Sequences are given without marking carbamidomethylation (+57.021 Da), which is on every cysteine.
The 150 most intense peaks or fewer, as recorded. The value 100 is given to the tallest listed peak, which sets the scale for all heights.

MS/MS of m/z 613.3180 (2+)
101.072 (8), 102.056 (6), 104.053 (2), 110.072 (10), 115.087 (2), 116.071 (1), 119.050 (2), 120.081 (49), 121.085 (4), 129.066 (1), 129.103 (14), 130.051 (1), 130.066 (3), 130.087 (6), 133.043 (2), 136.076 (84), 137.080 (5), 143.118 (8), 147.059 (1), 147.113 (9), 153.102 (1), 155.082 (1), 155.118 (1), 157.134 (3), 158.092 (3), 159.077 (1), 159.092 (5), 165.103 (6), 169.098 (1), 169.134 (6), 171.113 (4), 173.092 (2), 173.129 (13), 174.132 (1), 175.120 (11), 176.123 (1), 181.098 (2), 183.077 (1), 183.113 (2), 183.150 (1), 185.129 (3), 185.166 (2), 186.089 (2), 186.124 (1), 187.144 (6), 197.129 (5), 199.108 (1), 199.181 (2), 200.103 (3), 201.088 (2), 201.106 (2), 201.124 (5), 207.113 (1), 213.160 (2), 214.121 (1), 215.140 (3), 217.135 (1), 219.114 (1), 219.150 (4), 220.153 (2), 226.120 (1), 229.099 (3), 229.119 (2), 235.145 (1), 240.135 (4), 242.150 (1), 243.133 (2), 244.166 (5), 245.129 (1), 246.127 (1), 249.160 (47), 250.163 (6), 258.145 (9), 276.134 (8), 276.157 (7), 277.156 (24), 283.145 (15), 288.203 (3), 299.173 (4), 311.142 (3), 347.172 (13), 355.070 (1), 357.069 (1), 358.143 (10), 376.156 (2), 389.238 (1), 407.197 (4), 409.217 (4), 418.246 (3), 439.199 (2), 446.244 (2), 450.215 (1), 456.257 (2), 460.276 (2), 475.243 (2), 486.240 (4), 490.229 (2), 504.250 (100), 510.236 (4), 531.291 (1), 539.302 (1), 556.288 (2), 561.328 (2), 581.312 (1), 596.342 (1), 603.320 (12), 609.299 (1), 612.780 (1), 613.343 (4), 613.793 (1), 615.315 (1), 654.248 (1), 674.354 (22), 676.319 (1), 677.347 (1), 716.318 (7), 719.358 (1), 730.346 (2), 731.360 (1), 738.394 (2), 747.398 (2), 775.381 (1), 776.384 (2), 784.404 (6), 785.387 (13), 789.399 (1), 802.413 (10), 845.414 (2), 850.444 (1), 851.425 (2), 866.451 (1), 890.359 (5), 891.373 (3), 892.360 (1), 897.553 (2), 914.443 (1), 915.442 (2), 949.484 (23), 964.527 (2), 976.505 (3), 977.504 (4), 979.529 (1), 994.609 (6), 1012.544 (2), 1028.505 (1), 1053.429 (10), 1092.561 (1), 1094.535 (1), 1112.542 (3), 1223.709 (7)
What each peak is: 101.072 (imm. Q); 102.056 (imm. E); 104.053 (imm. M); 120.081 (imm. F); 121.085 (imm. F M+1); 129.103 (y1-H2O); 130.087 (y1-NH3); 136.076 (imm. Y); 137.080 (imm. Y M+1); 143.118 (AV-CO internal); 147.113 (y1); 169.134 (VP-CO internal); 171.113 (AV internal); 197.129 (VP internal); 200.103 (QA internal); 201.106 (PM-CO internal); 229.099 (PM internal); 249.160 (a2); 250.163 (a2 M+1); 258.145 (y2-H2O); 276.134 (FQ internal); 276.157 (y2); 277.156 (b2); 283.145 (YF-CO internal); 299.173 (QAV internal); 311.142 (YF internal); 347.172 (FQA internal); 358.143 (PME internal); 407.197 (y3); 439.199 (YFQ internal); 446.244 (FQAV internal); 475.243 (y8^2+); 486.240 (y4-H2O); 504.250 (y4); 510.236 (YFQA internal); 603.320 (y5); 674.354 (y6); 784.404 (y7-H2O); 785.387 (y7-NH3); 802.413 (y7); 949.484 (y8); 1094.535 (y9-H2O); 1112.542 (y9)
Match: IYFQAVPMEK
Estimated probability: 99%
Chemical formula: C58H88N12O15S
Calculated monoisotopic mass: 1224.6213 Da
Precursor mass error: +0.1 ppm
Explained intensity: 70%
Bond coverage: 9 of 9
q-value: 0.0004
Organism: Trypanosoma brucei
Precursor neutral mass: 1224.621 Da
Residues the ladder does not order: none

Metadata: Organism: Trypanosoma brucei. Experimental condition: material: cells; time: bloodstream form. Protease used: trypsin. Data acquired on Q Exactive. Fragments with a clear isotope pattern were recalculated as singly charged ions.